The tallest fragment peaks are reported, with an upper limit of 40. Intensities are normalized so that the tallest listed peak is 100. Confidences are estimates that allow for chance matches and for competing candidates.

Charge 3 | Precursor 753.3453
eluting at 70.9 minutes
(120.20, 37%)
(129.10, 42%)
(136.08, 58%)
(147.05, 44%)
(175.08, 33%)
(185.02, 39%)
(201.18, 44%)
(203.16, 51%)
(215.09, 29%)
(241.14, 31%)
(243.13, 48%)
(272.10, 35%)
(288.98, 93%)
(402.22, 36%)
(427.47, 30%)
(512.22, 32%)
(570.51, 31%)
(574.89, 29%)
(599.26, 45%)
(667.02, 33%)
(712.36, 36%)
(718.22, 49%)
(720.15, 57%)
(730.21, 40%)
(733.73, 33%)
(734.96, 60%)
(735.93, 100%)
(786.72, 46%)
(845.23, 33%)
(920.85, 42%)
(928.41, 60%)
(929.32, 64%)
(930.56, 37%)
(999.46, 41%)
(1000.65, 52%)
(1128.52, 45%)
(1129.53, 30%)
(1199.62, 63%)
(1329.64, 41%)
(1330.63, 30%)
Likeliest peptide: [Formyl]-MELQSALEEAEASLEHEEGK (very weak)
Precursor neutral mass: 2257.014 Da
Fragment matches:
(120.20, 37%) [unknown]
(129.10, 42%) [y1-H2O]
(136.08, 58%) [unknown]
(147.05, 44%) [y1]
(175.08, 33%) [unknown]
(185.02, 39%) [unknown]
(201.18, 44%) [unknown]
(203.16, 51%) [unknown]
(215.09, 29%) [unknown]
(241.14, 31%) [unknown]
(243.13, 48%) [unknown]
(272.10, 35%) [unknown]
(288.98, 93%) [b2]
(402.22, 36%) [b3]
(427.47, 30%) [unknown]
(512.22, 32%) [b4-H2O]
(570.51, 31%) [unknown]
(574.89, 29%) [unknown]
(599.26, 45%) [y5]
(667.02, 33%) [unknown]
(712.36, 36%) [unknown]
(718.22, 49%) [unknown]
(720.15, 57%) [unknown]
(730.21, 40%) [unknown]
(733.73, 33%) [unknown]
(734.96, 60%) [unknown]
(735.93, 100%) [unknown]
(786.72, 46%) [unknown]
(845.23, 33%) [unknown]
(920.85, 42%) [unknown]
(928.41, 60%) [y8]
(929.32, 64%) [y17(2+)]
(930.56, 37%) [unknown]
(999.46, 41%) [y9]
(1000.65, 52%) [unknown]
(1128.52, 45%) [y10]
(1129.53, 30%) [y10+i]
(1199.62, 63%) [y11]
(1329.64, 41%) [unknown]
(1330.63, 30%) [unknown]

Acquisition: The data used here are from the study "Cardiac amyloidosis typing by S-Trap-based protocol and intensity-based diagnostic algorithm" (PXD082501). Biological source: Homo sapiens. Experimental condition: material: endomyocardial biopsy, amyloid-rich microdissected area; clinical group: cardiac amyloidosis; extract: S-Trap tryptic digest. Proteins were proteolysed with trypsin. Fragmentation was carried out by HCD, with Orbitrap Fusion as the instrument. Fragments were measured at unit resolution, so match them within 0.5 m/z.